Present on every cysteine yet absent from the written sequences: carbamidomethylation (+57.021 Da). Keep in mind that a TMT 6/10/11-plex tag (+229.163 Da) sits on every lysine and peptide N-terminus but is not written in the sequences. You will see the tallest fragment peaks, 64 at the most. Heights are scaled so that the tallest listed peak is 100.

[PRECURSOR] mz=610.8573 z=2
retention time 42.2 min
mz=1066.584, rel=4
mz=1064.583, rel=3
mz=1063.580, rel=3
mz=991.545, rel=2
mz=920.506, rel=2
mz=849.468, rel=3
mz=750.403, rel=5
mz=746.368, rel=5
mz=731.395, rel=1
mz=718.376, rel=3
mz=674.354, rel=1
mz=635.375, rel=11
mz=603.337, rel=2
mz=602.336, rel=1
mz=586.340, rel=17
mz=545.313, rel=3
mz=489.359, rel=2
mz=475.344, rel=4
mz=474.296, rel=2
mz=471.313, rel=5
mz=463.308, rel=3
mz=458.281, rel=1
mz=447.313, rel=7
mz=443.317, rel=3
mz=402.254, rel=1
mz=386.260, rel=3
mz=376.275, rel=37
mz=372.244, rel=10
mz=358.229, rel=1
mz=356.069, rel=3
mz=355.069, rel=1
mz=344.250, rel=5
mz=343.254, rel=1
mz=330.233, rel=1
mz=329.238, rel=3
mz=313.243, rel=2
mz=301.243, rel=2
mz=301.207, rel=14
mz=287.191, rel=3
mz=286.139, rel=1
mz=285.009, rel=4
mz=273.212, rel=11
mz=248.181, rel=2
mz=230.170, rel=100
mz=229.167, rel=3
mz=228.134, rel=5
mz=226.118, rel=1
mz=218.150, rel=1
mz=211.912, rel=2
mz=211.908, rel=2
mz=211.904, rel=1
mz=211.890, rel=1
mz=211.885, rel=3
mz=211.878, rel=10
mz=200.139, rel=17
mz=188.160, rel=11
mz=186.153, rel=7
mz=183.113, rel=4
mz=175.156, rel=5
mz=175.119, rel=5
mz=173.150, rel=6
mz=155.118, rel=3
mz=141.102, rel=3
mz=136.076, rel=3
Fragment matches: y1 = 376.28 | y2 = 475.34 | y3 = 635.38 | y4 = 750.40 | y5 = 849.47 | y6 = 920.51 | b1 = 301.21 | b2 = 372.24 | b3 = 471.31 | b4 = 586.34 | b5 = 746.37 | a1 = 273.21 | a2 = 344.25 | a3 = 443.32 | a5 = 718.38 | internal AVD = 286.14 | cleaved tag = 230.17
Peptide: AAVDCVK - very high
Modifications: only the fixed ones
Formula: C47[13C]8H95N11[15N]2O15S
Error: +0.0 ppm
Matched intensity: 60%
Bond coverage: 6 of 6
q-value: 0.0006
Termini: one end was not made by the enzyme

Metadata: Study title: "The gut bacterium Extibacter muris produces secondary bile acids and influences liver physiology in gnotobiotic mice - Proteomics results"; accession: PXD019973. The sample under study is from Mus musculus. Recorded for this sample: material: liver. Protease: trypsin. The spectra were recorded on Q Exactive HF.